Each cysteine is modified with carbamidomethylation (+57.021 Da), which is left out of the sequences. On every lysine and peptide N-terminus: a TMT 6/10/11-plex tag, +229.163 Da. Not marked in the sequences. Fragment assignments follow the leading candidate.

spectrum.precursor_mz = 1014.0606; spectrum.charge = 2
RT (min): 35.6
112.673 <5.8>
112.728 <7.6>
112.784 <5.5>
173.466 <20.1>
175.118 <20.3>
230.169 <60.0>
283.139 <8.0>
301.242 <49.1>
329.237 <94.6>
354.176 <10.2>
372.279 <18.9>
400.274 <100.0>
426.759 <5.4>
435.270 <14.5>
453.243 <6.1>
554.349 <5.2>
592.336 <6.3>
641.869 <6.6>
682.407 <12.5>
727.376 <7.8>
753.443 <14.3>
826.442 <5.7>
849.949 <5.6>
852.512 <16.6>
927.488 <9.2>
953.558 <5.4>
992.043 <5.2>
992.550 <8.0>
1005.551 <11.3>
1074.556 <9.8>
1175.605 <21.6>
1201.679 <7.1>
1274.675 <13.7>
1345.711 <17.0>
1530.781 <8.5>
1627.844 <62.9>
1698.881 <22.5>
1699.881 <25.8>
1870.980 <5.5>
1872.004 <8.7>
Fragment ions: 175.118 y1, 230.169 whole tag, 283.139 int. PGQ, 301.242 a1, 329.237 b1, 354.176 int. APGQ, 372.279 a2, 400.274 b2, 435.270 y3, 453.243 int. PGQAV, 554.349 b4, 682.407 b5, 727.376 y5, 753.443 b6, 826.442 y6, 849.949 y15(2+), 852.512 b7, 927.488 y7, 953.558 b8, 1005.551 parent-17(2+), 1074.556 y8, 1175.605 y9, 1201.679 b10, 1274.675 y10, 1345.711 y11, 1530.781 y13, 1627.844 y14, 1698.881 y15, 1699.881 y15 M+1
Ranking: {"VAPGQAVTFTVYEFLR": "near certain"}
Molecular formula: C93[13C]4H148N21[15N]O25; Theoretical neutral mass: 2026.1091 Da; Error: -1.2 ppm; Share of listed intensity explained: 89%; Source protein: Putative mitochondrial succinate-fumarate transporter protein (CTHT_0021790, G0S3M5); Protein positions: 289-304; Precursor neutral mass: 2026.107 Da; Residues the ladder does not order: Y12-E13, F14-L15

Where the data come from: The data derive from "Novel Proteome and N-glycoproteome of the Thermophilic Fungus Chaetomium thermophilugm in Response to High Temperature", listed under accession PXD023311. The sample originates from Thermochaetoides thermophila. Enzymatic digestion was performed using trypsin. Mass spectrometer Q Exactive Plus, fragmentation HCD.